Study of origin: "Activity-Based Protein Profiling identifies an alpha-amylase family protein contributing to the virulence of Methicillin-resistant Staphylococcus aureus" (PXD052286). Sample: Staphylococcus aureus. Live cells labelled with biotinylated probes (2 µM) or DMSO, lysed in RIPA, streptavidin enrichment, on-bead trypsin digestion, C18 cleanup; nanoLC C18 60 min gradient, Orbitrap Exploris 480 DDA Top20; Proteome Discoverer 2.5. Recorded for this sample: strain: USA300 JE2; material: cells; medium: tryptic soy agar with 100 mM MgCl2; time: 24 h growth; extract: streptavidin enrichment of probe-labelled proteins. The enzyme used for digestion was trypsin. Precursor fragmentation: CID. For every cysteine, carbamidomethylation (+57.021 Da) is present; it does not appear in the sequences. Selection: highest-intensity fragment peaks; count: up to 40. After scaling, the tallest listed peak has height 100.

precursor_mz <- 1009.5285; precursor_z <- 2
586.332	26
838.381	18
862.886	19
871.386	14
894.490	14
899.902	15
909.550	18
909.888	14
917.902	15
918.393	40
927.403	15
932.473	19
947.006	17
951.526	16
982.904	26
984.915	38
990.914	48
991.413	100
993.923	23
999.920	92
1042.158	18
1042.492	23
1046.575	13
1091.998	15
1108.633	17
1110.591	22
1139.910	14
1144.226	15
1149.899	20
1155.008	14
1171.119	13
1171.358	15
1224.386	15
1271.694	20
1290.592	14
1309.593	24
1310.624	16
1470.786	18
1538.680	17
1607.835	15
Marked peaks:
- 894.490: y(7)
- 1108.633: y(9) +TL
- 1271.694: y(10) +Y
- 1470.786: y(13) +GAA
- 1607.835: b(15)
Sequences that fit:
1. ALEAYGAAYTLQEILTYK, 0.75
Precursor neutral mass: 2017.042 Da